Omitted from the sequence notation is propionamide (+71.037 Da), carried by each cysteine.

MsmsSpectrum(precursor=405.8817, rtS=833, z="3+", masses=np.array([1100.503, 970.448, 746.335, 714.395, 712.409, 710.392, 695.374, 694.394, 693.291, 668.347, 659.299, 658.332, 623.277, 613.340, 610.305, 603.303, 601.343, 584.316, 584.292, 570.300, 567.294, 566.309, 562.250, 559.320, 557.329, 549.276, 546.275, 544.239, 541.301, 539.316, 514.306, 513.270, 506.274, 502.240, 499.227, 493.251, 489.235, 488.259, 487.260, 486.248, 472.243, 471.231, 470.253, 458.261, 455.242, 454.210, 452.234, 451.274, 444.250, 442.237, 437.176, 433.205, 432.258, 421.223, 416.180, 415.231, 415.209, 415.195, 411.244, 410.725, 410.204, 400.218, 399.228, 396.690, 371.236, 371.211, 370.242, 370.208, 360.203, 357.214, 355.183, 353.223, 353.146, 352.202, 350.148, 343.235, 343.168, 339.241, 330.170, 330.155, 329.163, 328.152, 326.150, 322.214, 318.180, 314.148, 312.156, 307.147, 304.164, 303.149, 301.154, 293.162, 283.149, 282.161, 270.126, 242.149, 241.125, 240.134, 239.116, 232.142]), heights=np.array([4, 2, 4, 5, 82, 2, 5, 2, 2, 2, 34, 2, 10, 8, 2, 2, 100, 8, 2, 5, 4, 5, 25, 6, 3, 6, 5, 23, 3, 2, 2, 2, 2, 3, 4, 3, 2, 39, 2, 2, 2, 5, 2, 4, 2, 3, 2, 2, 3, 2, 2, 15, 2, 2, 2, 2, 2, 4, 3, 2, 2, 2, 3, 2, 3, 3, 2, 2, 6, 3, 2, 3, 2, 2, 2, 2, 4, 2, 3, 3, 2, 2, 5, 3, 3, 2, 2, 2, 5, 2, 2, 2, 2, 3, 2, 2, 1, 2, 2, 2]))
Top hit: VKELSPEEER - very strong
Modified residues: none | Molecular formula: C51H86N14O20 | Precursor error: +7.4 ppm | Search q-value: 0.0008 | From protein: Glycogenin-2 (GYG2, O15488) | Species: Homo sapiens | Neutral mass: 1214.623 Da | Order not fixed by the main ion series: V1-E3, E9-R10
Fragment annotation: 659.299 (y5), 562.250 (y4), 544.239 (y4-H2O), 433.205 (y3), 304.164 (y2), 458.261 (int(KELS)), 746.335 (y6), 415.195 (y3-H2O), 330.155 (y5++), 557.329 (b5), 330.170 (int(ELS)), 357.214 (b3), 416.180 (y3-NH3), 970.448 (y8-H2O), 539.316 (b5-H2O), 312.156 (int(ELS-H2O))

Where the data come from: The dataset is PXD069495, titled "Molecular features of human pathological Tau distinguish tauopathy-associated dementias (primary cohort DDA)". The sample material stems from Homo sapiens. The sample: material: cerebral cortex; clinical group: Alzheimer disease; extract: sarkosyl-insoluble fraction. Proteins were proteolysed with trypsin. Run on timsTOF Pro.